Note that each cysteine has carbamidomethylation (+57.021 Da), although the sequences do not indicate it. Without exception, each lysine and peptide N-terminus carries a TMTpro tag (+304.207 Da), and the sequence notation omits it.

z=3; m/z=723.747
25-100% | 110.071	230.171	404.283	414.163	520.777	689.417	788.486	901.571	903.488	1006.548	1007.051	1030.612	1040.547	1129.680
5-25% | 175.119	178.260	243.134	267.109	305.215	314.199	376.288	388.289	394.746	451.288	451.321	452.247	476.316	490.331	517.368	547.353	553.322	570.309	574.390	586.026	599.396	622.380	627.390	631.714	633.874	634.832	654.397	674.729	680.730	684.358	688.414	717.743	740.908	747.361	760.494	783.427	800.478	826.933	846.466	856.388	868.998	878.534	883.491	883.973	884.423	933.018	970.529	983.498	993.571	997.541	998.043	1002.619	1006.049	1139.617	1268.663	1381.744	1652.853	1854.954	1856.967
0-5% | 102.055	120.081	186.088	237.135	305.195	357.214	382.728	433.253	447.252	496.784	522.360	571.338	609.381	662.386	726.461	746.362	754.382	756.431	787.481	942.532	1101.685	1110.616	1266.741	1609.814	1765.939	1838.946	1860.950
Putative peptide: VLGDVIEVHGKHEE (confidence 0.99)
Elemental formula: C84[13C]14H159N21[15N]4O29
Calculated monoisotopic mass: 2168.2087 Da
Intensity explained: 57%
Cleavages seen: 11 of 13
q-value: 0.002
Source protein: Alpha-crystallin B chain (Cryab, P23927)
Protein positions: 93-106
Measured neutral mass: 2168.219 Da
Termini: one end was not made by the enzyme
Peak labels: y3 +HEE 414.16, y4 +K 846.47, y5 +G 903.49, y5 2+ 452.25, y6 +H 1040.55, y6 2+ 520.78, y7 +V 1139.62, y7 2+ 570.31, y8 +E 1268.66, y8 2+ 634.83, y9 +I 1381.74, y10 2+ +V 740.91, y12 +GD 1652.85, y12 2+ 826.93, y13 +L 1765.94, b1 +V 404.28, b2 +L 517.37, b3 +G 574.39, b4 +D 689.42, b5 +V 788.49, b6 +I 901.57, b7 +E 1030.61, b8 +V 1129.68, b9 +H 1266.74, b9 2+ 633.87, b10 2+ +G 662.39, b11 2+ +K 878.53, a1 376.29, a5 760.49, a7 1002.62, a8 1101.69, prec-H2O 3+ 717.74, VH internal 237.14, IE internal 243.13, HE internal 267.11, GK internal 490.33, HGK internal 627.39, VHGK internal 726.46, GKHE internal 756.43, imm(E) 102.06, imm(H) 110.07, whole tag 305.22

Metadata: The biological material was derived from Mus musculus. Recorded for this sample: material: heart. The proteins had been digested by trypsin. MS/MS on Orbitrap Fusion Lumos, fragmentation by HCD.